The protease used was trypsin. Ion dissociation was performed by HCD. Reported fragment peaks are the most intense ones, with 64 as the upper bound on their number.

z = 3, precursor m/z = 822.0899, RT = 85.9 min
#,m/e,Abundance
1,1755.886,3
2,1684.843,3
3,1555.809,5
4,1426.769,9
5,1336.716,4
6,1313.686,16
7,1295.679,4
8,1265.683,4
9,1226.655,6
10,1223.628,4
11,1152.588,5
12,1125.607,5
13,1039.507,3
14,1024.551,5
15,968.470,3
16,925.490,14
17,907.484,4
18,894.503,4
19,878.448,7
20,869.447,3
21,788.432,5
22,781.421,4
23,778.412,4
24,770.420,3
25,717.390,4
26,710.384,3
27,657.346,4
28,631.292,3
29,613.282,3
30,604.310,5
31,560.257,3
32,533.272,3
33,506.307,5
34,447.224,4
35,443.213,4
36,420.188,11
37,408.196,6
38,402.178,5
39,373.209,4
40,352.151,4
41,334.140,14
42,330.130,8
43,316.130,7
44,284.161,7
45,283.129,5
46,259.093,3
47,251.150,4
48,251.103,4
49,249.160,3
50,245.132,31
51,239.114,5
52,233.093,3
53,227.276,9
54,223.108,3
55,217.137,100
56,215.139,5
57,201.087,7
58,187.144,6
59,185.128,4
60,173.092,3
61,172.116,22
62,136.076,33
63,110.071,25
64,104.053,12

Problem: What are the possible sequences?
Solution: MIYSTLAEELSTTVHALALHTY - 99%

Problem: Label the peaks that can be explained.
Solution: a2 217.137 | imm Y 136.076 | b2 245.132 | imm H 110.071 | y12 1313.686 | internal YST-H2O 334.140 | y8 925.490 | imm M 104.053 | y3 420.188 | y13 1426.769 | internal AEE 330.130 | internal AE 201.087 | y16^2 878.448 | y11 1226.655 | internal TL-CO 187.144 | b3 408.196 | y7 788.432 | y3-H2O 402.178 | y9 1024.551 | y2 283.129 | y5 604.310 | y10 1125.607 | internal TL 215.139 | y14 1555.809 | internal HT 239.114 | internal LAEE 443.213 | y12^2 657.346 | y12-H2O 1295.679 | internal YS 251.103 | y6 717.390 | internal LH 251.150 | internal LA 185.128 | internal YST 352.151 | y8-H2O 907.484 | internal STLA 373.209 | y14^2 778.412 | y15 1684.843 | internal EE 259.093 | internal YS-CO 223.108 | y16 1755.886 | internal YS-H2O 233.093 | y16-H2O^2 869.447 | y7-H2O 770.420 | y4 533.272 | internal AE-CO 173.092

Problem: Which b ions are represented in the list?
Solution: b2 and b3.

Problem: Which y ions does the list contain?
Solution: y2, y3, y4, y5, y6, y7, y8, y9, y10, y11, y12, y13, y14, y15 and y16.

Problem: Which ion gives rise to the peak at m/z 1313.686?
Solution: m/z: 1313.686 | Ion: y12 | Description: the last 12 residues (STTVHALALHTY), charge 1+

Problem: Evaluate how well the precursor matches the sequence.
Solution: The calculated m/z comes out at 822.0858, for an error of +5.0 ppm.